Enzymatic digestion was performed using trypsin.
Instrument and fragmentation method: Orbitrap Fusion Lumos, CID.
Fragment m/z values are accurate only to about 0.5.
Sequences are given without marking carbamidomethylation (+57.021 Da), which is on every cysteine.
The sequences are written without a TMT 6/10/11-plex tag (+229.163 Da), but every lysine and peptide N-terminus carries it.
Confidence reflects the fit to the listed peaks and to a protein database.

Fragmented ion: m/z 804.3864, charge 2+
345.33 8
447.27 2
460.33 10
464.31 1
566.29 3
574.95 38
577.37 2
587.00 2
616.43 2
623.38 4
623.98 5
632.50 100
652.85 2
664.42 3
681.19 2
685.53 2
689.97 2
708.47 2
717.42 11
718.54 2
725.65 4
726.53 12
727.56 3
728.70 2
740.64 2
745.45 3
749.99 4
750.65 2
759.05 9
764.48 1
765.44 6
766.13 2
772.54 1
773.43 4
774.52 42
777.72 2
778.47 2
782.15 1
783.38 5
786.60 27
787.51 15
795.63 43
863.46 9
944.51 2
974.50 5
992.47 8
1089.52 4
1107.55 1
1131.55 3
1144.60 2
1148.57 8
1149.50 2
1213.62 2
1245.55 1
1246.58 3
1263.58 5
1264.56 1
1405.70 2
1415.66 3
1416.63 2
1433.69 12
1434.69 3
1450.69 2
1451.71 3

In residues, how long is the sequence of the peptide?
A total of 11 residues.

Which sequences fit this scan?
DDREAQSICER (99%)

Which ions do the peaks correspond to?
b1+ 345.33, b2+ 460.33, y9++ 574.95, b3+ 616.43, y10-H2O++ 623.38, y10++ 632.50, y5+ 664.42, a4+ 717.42, b4+ 745.45, prec-H2O++ 795.63, y7+ 863.46, b6+ 944.51, y8-H2O+ 974.50, y8+ 992.47, y9-NH3+ 1131.55, b8+ 1144.60, y9+ 1148.57, y9+ 13C 1149.50, y10-NH3+ 1246.58, y10+ 1263.58, y10+ 13C 1264.56, b10-H2O+ 1415.66, b10+ 1433.69, b10+ 13C 1434.69

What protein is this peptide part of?
AP-1 complex subunit beta-1 (Ap1b1, O35643), residues 233 to 243; the same sequence is also encoded elsewhere (other genes: 1).